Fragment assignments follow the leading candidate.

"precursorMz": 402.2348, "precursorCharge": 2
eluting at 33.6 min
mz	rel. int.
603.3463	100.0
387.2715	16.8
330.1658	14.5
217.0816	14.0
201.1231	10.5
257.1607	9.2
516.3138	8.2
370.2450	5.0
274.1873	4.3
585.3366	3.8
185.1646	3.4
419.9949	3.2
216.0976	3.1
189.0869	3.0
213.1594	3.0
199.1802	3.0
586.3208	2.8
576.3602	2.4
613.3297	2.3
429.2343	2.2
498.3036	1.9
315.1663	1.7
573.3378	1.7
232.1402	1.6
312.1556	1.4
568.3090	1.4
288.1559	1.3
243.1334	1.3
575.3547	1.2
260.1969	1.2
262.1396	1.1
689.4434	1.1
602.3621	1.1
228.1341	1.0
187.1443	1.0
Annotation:
y2 274.1873
y3 387.2715
y4 516.3138
y5 603.3463
b2 201.1231
b3 288.1559
y2-NH3 257.1607
y3-NH3 370.2450
y4-H2O 498.3036
y5-H2O 585.3366
y5-NH3 586.3208
int(LV-CO) 185.1646
int(SE-CO) 189.0869
int(LV) 213.1594
int(SE) 217.0816
int(EL) 243.1334
int(ISE-H2O) 312.1556
int(ISE) 330.1658
int(SELV) 429.2343
Interpretation: SISELVR
Conf.: 0.99
Monoisotopic mass: 802.4549 Da | Explained intensity: 88% | Cleavages seen: 4 of 6 | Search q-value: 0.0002 | Observed mass: 802.455 Da | Order not shown by the fragments: S1-I2, V6-R7

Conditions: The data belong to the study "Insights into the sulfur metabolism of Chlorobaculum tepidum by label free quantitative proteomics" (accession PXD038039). The analysed material came from Chlorobaculum tepidum TLS. Label-free proteomics of the green sulfur bacterium Chlorobaculum tepidum at different metabolic states: sulfur production (10 h), start (20 h) and end (40 h) of sulfur consumption after incubation. Whole cell lysates and purified extracellular sulfur globules were analysed. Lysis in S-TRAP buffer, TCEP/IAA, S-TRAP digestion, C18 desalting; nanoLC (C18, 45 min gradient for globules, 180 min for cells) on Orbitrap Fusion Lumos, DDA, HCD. Recorded for this sample: material: extracellular sulfur globules; time: 20 hours post incubation. Proteolytic enzyme: trypsin. The peptide ions were fragmented by HCD.